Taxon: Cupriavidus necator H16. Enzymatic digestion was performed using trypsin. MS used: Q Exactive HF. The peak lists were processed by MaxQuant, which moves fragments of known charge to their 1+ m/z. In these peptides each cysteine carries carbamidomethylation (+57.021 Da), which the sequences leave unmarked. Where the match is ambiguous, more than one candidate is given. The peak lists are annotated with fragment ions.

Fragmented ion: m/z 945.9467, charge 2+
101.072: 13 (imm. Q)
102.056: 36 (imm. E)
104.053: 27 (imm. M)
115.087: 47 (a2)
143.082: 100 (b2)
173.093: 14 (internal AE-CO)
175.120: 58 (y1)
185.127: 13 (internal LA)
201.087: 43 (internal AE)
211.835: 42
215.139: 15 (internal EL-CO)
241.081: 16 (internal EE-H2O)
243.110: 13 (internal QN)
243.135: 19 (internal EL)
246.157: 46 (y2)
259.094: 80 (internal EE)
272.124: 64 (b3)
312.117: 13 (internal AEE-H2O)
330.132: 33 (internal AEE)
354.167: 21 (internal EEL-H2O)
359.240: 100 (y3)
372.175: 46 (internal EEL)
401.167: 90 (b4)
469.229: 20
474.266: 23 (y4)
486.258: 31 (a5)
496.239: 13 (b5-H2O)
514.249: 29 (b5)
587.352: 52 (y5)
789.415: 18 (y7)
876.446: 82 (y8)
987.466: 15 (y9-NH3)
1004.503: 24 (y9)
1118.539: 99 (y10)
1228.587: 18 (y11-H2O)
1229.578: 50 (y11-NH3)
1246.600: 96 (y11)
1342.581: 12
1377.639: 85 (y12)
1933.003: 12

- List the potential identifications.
  1. AAEELMQNQSSDLDLAR: 0.99

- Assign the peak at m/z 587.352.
  That's y5 at m/z 587.352, in other words the last 5 residues (LDLAR), charge 1+.

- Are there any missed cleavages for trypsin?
  There are none.

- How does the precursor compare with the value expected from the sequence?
  We calculate m/z 945.9467, so the error is 0.0 ppm.

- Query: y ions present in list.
  y1, y2, y3, y4, y5, y7, y8, y9, y10, y11 and y12.